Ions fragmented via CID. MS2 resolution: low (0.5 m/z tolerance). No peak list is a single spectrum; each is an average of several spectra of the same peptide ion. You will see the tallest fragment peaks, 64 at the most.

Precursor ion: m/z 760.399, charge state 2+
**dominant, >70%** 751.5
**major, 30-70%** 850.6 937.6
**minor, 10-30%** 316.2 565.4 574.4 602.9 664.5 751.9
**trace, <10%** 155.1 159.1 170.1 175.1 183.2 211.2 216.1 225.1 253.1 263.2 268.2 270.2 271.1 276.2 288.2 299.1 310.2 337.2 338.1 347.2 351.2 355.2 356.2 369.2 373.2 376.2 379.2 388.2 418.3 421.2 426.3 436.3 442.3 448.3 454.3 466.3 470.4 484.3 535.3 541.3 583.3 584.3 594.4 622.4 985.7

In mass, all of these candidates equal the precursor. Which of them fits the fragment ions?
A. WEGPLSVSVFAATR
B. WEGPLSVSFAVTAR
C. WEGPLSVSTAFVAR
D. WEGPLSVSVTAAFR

(A)

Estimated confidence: 0.99
Annotation: 175.1 [y1] | 276.2 [y2] | 288.2 [a2] | 299.1 [b2-NH3] | 316.2 [b2] | 347.2 [y3] | 355.2 [b3-H2O] | 373.2 [b3] | 418.3 [y4] | 565.4 [y5 or b5-H2O] | 574.4 [y11++] | 583.3 [b5] | 584.3 [b5 iso1] | 602.9 [y12++] | 664.5 [y6] | 850.6 [y8] | 937.6 [y9]